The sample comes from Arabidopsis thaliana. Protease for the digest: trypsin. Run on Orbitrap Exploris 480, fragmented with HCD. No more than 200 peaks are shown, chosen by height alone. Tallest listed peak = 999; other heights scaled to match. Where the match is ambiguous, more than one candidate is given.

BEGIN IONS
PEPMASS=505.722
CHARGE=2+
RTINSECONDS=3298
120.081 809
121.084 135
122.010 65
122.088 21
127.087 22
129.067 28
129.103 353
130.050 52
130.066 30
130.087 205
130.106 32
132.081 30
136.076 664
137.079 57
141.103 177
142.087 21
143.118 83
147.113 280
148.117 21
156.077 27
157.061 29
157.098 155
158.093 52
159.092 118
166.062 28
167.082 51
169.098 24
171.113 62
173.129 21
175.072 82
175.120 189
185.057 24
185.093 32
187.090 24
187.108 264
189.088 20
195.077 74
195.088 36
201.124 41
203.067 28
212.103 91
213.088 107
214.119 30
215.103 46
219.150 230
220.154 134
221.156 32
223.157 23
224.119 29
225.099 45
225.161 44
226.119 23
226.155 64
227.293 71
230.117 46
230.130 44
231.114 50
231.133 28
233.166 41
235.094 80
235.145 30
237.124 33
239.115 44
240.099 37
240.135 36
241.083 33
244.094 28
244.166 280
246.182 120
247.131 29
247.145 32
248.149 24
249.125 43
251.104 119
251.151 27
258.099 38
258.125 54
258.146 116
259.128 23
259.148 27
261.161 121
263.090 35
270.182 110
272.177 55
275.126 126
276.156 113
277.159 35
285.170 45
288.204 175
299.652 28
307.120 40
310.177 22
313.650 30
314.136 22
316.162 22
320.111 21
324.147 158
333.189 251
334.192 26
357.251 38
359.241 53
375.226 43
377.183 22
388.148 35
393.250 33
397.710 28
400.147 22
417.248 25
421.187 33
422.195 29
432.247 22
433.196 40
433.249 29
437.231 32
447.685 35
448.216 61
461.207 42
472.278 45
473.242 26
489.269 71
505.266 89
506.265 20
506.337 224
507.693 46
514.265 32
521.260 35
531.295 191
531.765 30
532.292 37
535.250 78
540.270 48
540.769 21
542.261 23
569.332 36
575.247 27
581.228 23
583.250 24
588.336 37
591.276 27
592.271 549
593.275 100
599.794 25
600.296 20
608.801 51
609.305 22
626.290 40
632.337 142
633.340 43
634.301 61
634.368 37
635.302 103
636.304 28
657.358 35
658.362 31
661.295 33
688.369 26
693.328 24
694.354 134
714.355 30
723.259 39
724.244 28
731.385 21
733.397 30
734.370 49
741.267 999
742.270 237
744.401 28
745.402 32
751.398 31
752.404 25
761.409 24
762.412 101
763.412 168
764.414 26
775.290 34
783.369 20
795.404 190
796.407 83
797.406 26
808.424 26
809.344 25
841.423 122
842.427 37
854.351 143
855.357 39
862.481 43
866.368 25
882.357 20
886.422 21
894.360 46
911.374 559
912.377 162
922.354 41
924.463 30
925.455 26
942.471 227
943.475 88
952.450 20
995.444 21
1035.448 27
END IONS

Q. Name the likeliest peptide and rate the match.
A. VGLC[Methylthio]GSDTGR
Posterior probability: 0.99
Runners-up: none found

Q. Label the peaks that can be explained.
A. 175.120 = y1 +R, 333.189 = y3 +TG, 448.216 = y4 +D, 535.250 = y5 +S, 592.271 = y6 +G, 741.267 = y7 +C[Methylthio], 854.351 = y8 +L, 911.374 = y9 +G, 157.098 = b2 +VG, 270.182 = b3 +L, 158.093 = y1-NH3, 316.162 = y3-NH3, 575.247 = y6-NH3, 723.259 = y7-H2O, 724.244 = y7-NH3, 129.103 = a2, 320.111 = GLC[Methylthio] internal, 334.192 = y3 M+1, 593.275 = y6 M+1, 742.270 = y7 M+1, 855.357 = y8 M+1, 912.377 = y9 M+1

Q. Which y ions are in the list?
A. y1, y3, y4, y5, y6, y7, y8 and y9.

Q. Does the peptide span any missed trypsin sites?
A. Zero missed sites.

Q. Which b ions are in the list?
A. b2 and b3.

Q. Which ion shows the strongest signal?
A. Assignment for m/z 741.267: y7, i.e. the last 7 residues (CGSDTGR), charge 1+.